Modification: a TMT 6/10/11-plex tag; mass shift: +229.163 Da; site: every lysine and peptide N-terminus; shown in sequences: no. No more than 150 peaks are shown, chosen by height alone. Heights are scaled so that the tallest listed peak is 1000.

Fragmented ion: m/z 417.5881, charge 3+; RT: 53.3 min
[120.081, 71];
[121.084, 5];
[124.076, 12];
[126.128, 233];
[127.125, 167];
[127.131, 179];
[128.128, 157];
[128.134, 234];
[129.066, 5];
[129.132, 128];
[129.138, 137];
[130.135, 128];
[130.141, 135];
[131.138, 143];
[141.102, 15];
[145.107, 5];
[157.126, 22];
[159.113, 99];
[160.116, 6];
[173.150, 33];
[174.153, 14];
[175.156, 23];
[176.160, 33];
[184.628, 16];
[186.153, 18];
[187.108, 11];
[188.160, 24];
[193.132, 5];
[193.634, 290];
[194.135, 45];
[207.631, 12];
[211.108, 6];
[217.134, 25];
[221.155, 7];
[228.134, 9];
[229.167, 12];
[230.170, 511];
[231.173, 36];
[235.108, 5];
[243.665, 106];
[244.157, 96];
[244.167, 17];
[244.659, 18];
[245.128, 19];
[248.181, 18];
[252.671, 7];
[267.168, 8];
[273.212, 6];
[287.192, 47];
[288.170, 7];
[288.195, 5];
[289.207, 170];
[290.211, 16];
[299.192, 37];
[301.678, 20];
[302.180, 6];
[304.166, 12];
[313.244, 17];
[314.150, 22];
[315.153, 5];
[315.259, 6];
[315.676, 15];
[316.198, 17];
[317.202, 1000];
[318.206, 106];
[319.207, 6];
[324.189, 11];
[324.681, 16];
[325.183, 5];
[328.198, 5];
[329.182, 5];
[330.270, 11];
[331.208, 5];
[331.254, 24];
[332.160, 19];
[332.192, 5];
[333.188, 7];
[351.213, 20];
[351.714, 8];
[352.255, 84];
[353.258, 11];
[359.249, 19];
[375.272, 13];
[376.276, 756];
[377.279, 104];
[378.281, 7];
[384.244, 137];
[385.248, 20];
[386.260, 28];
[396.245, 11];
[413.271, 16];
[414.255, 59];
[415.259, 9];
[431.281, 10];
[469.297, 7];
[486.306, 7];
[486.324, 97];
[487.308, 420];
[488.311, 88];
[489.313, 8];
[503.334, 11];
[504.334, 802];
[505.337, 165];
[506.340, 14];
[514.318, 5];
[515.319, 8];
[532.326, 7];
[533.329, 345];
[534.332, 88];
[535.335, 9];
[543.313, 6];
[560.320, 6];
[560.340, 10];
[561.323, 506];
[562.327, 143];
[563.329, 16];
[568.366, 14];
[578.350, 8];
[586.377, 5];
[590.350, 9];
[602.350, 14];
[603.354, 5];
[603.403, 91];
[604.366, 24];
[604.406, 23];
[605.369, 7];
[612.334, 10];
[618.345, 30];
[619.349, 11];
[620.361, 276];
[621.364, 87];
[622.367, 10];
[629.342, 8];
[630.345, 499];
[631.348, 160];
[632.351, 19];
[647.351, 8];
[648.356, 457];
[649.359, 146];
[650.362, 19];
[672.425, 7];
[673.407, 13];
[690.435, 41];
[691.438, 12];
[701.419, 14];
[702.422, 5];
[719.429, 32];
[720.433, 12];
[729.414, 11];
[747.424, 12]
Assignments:
b1	317.202
y2	504.334
y1	376.276
whole tag	230.170
b3	561.323
b4-H2O	630.345
b4	648.356
y2-NH3	487.308
a3	533.329
a4	620.361
reporter	128.134
reporter	126.128
reporter	127.131
a1	289.207
reporter	127.125
y2 isotope	505.337
b4-H2O isotope	631.348
reporter	128.128
b4 isotope	649.359
reporter	131.138
b3 isotope	562.327
reporter	129.138
reporter	130.141
reporter	130.135
reporter	129.132
b1 isotope	318.206
y1 isotope	377.279
internal SV-CO	159.113
y2-H2O	486.324
y2-NH3^2+	244.157
y3	603.403
y2-NH3 isotope	488.311
a3 isotope	534.332
a4 isotope	621.364
imm. F	120.081
b2	414.255
y4	690.435
whole tag isotope	231.173
a5	719.429
a2	386.260
internal PF-CO	217.134
y3 isotope	604.406
internal PFS-H2O	314.150
b4-H2O 2nd isotope	632.351
internal PF	245.128
internal PFS	332.160
b4 2nd isotope	650.362
y1-NH3	359.249
y2-NH3^2+ isotope	244.659
b3 2nd isotope	563.329
a1 isotope	290.211
y2 2nd isotope	506.340
y4-NH3	673.407
a5 isotope	720.433
b5	747.424
y4 isotope	691.438
internal SV	187.108
b5-H2O	729.414
b2-H2O	396.245
a4 2nd isotope	622.367
a3 2nd isotope	535.335
internal VQ	228.134
b2 isotope	415.259
y2-NH3 2nd isotope	489.313
y1 2nd isotope	378.281
y4-H2O	672.425
y2^2+	252.671
b3-H2O	543.313
internal SV-CO isotope	160.116
b1 2nd isotope	319.207
internal FS	235.108
internal PFS-H2O isotope	315.153
y3-NH3	586.377
imm. F isotope	121.084
ID: SPFSVQK, near certain
Chemical formula: C52[13C]8H97N11[15N]2O15
Theoretical neutral mass: 1249.7436 Da
Intensity explained: 86%
Cleavages seen: 6 of 6
Organism: Drosophila melanogaster
Order not shown by the fragments: none

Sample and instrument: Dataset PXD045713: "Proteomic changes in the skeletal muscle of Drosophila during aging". organism=Drosophila melanogaster. Recorded for this sample: run type: fraction series; strain: w1118; material: thorax (skeletal muscle), male; mixed conditions: age 1 week and 8 weeks; fraction: 7. The peptides result from digestion with trypsin. Instrument: Orbitrap Fusion; fragmentation: HCD.